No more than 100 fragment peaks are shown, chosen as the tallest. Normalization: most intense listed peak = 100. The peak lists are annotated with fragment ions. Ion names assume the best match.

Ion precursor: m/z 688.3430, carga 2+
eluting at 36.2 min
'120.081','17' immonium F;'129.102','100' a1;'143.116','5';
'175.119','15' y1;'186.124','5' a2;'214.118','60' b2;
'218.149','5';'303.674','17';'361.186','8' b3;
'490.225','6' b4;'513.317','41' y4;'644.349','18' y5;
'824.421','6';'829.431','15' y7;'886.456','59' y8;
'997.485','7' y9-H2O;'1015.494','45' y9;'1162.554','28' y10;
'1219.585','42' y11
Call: [Carbamidomethyl]-VGFEGGQMPLQR (85%)
Mods: carbamidomethylation on the N-terminus
Formula: C59H94N18O18S
Mass error: +0.0 ppm
Explained intensity: 93%
Bonds covered: 8 of 11
Order taken from the database: G6-Q7, P9-Q11

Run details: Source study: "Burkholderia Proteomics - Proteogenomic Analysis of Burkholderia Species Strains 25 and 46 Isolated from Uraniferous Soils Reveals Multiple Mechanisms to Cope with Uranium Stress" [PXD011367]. This one is from Burkholderia sp. H5.7(2011). Two Burkholderia strains isolated from uranium-contaminated soil were grown in microcosms with or without uranyl nitrate to study how they cope with uranium stress. Cell proteomes from treated and untreated cultures at day 1, the time of maximum uranium depletion, were compared by label-free shotgun proteomics alongside genome sequencing. The sample: strain: SRS-46; genome: SAMN08567954; material: cells; treatment: untreated (no uranium); dose: 0 µM uranium; time: 1 day; medium: 4 M medium with 0.04% yeast extract. The digesting enzyme was trypsin. Instrument used: Q Exactive.